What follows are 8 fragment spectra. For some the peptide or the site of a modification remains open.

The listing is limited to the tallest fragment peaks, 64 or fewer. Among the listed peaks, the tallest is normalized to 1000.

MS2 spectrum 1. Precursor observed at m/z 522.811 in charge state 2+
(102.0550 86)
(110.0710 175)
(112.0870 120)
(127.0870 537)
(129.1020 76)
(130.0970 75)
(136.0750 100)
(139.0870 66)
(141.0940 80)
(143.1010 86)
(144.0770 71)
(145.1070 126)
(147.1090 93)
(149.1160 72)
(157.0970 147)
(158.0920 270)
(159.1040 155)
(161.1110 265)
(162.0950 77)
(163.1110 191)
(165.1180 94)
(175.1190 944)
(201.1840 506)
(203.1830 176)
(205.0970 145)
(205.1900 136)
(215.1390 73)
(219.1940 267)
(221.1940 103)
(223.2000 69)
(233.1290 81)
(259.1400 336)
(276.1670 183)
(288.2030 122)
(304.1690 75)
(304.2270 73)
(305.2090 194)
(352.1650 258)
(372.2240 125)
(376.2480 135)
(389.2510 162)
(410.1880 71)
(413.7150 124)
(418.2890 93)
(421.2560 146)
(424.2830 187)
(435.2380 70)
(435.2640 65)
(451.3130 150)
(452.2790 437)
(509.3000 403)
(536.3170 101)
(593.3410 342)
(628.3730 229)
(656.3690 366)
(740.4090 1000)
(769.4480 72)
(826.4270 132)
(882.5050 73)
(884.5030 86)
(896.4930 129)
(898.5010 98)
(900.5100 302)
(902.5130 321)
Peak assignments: y1 (175.1190), b6 (656.3690), y2-17 (259.1400), y1-17 (158.0920), y2 (276.1670), y3 (389.2510), y3-17 (372.2240), immonium R-17 (112.0870), a1 (102.0550), a2 (215.1390)
Candidate sequences: {"[Acetyl]-SIIGSRLTR": "35%"}

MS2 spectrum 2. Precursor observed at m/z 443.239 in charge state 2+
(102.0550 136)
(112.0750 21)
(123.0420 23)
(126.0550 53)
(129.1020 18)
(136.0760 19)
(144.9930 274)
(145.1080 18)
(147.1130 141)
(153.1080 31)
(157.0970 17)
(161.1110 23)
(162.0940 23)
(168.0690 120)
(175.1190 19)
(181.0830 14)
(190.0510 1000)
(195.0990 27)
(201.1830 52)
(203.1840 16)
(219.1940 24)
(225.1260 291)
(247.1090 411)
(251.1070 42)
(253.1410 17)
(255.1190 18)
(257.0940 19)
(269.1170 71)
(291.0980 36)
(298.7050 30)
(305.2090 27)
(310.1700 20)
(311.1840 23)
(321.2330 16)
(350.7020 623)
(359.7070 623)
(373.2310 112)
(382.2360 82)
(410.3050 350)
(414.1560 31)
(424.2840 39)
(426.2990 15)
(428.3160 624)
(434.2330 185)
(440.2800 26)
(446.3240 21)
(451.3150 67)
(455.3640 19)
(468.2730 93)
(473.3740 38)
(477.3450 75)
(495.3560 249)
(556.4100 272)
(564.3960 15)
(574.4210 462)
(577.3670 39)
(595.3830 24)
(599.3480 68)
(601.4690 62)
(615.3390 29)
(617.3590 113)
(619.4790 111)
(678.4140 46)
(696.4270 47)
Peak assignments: -
Candidate sequences: no reliable match

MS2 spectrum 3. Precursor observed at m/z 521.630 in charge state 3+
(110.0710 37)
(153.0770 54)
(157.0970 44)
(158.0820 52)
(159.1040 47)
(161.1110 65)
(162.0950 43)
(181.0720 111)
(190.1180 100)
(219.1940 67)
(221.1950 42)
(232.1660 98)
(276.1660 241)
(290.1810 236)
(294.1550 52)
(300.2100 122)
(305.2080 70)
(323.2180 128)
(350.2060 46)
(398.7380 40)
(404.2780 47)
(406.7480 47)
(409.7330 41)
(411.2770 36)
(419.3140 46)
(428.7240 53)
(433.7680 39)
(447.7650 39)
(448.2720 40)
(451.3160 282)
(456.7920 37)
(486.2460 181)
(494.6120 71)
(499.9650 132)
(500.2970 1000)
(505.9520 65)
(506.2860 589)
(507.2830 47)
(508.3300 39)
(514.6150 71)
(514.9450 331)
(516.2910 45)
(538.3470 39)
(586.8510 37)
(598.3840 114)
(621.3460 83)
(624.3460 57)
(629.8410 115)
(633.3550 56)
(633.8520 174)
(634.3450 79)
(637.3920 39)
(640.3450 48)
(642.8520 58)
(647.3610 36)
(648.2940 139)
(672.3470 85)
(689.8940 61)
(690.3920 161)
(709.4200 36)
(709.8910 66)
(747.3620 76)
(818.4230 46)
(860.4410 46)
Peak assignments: prec-64(3+) (500.2970), y1 (451.3160), y5-18(2+) (486.2460), y2 (598.3840), y4 (860.4410), b4(2+) (409.7330)
Candidate sequences: {"[iTRAQ8plex]-IREDM[Oxidation]FK[iTRAQ8plex]": "50%"}

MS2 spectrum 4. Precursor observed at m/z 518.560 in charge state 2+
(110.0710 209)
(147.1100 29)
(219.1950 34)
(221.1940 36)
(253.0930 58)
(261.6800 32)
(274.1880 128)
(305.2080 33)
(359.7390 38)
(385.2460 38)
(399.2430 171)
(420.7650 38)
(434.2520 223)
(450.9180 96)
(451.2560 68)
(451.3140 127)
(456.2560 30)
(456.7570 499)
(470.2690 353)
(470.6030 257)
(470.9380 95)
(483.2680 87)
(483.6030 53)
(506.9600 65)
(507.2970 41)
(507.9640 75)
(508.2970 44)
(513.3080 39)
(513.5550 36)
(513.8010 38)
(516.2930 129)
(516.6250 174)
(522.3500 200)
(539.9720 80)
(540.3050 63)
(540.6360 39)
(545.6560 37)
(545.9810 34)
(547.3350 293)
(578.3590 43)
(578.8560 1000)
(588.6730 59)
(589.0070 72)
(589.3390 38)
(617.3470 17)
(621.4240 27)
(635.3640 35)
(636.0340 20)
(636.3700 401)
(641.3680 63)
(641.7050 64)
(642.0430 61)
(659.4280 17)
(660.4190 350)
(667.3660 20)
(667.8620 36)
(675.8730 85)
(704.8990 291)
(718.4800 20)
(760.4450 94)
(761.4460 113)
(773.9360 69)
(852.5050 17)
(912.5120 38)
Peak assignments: -
Candidate sequences: unidentified

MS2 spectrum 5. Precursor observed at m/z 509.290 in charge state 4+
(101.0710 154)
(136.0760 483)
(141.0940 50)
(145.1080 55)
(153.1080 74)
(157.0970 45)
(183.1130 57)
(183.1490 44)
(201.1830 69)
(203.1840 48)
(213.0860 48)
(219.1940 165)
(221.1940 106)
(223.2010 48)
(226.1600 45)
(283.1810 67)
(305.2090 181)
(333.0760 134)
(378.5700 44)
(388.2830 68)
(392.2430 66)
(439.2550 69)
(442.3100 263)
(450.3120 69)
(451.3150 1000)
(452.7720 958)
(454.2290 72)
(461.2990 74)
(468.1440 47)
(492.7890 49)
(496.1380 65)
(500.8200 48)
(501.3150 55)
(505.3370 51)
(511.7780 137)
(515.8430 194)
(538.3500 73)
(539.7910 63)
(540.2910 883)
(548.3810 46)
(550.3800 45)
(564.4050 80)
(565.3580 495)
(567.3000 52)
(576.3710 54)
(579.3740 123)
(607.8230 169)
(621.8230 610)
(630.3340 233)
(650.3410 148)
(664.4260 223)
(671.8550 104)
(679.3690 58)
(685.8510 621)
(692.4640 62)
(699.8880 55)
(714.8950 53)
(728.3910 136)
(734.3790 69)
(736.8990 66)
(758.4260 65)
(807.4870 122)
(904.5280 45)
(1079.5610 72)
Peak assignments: y1 (451.3150), b7(2+) (540.2910), b9(2+) (685.8510), b8(2+) (621.8230), y2 (565.3580), immonium Y (136.0760), y3 (664.4260), tag ion (305.2090), immonium Q (101.0710), b6(2+) (511.7780), b7 (1079.5610), y2(2+) (283.1810), y1(2+) (226.1600)
Candidate sequences: {"[iTRAQ8plex]-RVAEFDGYQVNK[iTRAQ8plex]": "65%"}

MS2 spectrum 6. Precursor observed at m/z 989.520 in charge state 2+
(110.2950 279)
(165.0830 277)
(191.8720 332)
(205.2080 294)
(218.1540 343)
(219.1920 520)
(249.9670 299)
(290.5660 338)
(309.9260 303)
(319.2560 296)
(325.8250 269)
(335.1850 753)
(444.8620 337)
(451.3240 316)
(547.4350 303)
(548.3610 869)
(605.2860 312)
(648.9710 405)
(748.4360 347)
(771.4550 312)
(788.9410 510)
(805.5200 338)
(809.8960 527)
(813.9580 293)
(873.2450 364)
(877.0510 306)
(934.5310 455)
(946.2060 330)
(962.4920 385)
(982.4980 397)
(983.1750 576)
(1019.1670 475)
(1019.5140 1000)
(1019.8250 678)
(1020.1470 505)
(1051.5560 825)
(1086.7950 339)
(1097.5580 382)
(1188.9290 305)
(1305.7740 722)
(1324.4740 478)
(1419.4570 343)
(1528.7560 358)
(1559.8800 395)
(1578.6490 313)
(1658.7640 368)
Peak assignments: -
Candidate sequences: no peptide assigned

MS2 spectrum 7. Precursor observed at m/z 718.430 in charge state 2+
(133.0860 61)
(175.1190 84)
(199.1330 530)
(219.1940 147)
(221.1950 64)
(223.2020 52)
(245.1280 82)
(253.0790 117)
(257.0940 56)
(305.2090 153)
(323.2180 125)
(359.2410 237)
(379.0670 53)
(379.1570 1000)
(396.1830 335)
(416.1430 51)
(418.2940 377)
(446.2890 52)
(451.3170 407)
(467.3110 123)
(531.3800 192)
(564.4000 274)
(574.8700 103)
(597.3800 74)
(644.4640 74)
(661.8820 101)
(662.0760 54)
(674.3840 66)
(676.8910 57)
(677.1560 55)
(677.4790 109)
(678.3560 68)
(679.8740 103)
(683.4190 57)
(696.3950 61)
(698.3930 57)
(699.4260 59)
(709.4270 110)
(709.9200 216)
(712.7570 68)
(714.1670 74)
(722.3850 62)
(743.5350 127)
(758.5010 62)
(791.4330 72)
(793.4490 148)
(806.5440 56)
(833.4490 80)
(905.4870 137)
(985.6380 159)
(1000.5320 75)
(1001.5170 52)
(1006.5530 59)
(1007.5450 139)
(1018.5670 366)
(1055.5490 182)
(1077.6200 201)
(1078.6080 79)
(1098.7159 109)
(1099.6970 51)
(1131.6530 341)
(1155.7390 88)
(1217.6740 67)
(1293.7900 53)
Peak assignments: b1 (418.2940), y9 (1018.5670), y3 (359.2410), prec-17(2+) (709.9200), b7 (1077.6200), b2 (531.3800), y8 (905.4870), prec-18(2+) (709.4270), y1 (175.1190), y7 (791.4330), y6 (678.3560), b4 (758.5010)
Candidate sequences: {"[iTRAQ8plex]-LLNIGFDLAR": "85%"}
PTMs: an iTRAQ 8-plex tag on the N-terminus | Calculated monoisotopic mass: 1434.8502 Da | Backbone bonds with an ion: 6 of 9 | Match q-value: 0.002

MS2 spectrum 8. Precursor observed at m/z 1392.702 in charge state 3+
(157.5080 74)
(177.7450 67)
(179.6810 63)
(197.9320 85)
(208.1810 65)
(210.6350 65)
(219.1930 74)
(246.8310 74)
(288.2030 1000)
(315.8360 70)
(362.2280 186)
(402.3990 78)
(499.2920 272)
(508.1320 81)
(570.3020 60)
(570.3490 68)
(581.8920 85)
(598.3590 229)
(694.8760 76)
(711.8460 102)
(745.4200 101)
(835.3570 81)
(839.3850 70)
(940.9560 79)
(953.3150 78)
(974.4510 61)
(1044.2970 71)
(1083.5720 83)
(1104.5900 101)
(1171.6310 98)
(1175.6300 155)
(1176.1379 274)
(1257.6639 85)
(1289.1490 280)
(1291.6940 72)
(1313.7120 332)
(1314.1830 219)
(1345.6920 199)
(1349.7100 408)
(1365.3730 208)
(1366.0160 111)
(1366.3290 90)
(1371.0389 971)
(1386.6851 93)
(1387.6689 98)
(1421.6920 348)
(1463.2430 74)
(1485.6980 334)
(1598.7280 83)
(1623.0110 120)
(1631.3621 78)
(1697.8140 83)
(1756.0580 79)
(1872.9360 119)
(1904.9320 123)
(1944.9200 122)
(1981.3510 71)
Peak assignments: -
Candidate sequences: no reliable match

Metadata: Taxon: Phaeodactylum tricornutum. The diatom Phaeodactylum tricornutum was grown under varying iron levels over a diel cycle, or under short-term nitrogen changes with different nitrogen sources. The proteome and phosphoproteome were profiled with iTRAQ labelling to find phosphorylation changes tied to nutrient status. Digestion was done with trypsin. The mass spectrometer was LTQ Orbitrap Velos.